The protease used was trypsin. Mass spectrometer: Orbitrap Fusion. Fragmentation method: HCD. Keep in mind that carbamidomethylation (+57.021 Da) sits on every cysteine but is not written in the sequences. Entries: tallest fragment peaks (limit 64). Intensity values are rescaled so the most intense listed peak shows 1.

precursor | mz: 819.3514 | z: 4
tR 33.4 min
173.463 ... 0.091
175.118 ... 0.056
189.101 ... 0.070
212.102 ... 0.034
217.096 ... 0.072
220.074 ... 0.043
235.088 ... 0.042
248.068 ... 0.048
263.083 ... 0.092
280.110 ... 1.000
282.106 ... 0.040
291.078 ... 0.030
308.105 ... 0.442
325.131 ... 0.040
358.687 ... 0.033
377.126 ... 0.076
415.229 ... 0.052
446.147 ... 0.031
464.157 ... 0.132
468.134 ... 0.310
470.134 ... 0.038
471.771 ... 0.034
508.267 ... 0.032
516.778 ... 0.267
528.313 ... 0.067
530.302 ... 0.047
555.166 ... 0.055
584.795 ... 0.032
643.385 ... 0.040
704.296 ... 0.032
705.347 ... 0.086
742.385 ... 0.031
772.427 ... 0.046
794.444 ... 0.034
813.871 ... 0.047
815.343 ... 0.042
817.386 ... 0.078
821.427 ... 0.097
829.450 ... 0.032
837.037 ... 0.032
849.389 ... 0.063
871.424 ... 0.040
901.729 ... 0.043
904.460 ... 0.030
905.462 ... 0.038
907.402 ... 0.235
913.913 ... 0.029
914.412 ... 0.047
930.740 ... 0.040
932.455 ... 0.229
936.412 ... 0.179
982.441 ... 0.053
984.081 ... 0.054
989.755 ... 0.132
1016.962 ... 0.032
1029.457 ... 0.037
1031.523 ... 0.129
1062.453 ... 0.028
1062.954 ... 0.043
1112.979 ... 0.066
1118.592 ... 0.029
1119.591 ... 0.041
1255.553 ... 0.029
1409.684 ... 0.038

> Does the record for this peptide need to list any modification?
Nope.

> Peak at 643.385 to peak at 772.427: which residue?
Gap 129.042: glutamate (E), residue mass 129.043.

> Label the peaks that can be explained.
175.118 (y1+) | 530.302 (y5+) | 643.385 (y6+) | 772.427 (y7+) | 932.455 (y8+) | 1031.523 (y9+) | 584.795 (y10++) | 1409.684 (y13+) | 705.347 (y13++) | 813.871 (y15++) | 849.389 (y16++) | 913.913 (y17++) | 982.441 (y18++) | 1062.453 (y19++) | 1112.979 (y20++) | 837.037 (y23+++) | 907.402 (y25+++) | 936.412 (y26+++) | 989.755 (y27+++) | 308.105 (b2+) | 468.134 (b3+) | 555.166 (b4+) | 280.110 (a2+) | 212.102 (int PN) | 220.074 (int CS-CO) | 248.068 (int CS) | 914.412 (y17++ isotope) | 1062.954 (y19++ isotope)

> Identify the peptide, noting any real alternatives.
CFCSPNNGLTCHEAGCPSGHVCEIQAGVR - near certain, 99%

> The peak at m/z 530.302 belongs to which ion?
Ion: y5+. m/z: 530.302. Corresponds to the last 5 residues (QAGVR), charge 1+.

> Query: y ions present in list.
y1, y5, y6, y7, y8, y9, y10, y13, y15, y16, y17, y18, y19, y20, y23, y25, y26 and y27.

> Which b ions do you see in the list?
b2, b3 and b4.

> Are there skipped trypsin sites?
None.